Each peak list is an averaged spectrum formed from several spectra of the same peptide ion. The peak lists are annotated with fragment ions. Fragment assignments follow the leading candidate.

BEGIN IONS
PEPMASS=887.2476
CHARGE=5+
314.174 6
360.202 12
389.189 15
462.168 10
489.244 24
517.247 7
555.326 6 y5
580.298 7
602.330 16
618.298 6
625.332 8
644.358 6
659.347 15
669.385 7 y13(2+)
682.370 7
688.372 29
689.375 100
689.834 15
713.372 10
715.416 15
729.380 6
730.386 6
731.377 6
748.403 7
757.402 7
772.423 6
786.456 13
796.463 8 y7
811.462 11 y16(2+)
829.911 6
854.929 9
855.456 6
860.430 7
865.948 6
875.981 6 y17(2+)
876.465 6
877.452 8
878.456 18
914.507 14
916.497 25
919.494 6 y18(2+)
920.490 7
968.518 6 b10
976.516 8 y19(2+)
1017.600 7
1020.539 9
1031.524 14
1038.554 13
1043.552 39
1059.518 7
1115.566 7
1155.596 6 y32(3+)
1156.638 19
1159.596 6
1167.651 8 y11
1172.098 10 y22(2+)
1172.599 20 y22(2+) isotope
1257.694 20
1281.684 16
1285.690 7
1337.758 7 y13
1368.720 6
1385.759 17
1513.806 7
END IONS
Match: Q(-17.03)KTIAGEIGSSTM(+15.99)PHKVN(+0.98)PIDFENSEGNLGLSNAVLQHLASK
Confidence in the match: low
Alternatives: Q(-17.03)KTIAGEIGSSTM(+15.99)PHKVNPIDFEN(+0.98)SEGNLGLSNAVLQHLASK (very low)

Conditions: The sample originates from Escherichia coli. Fragmentation = HCD.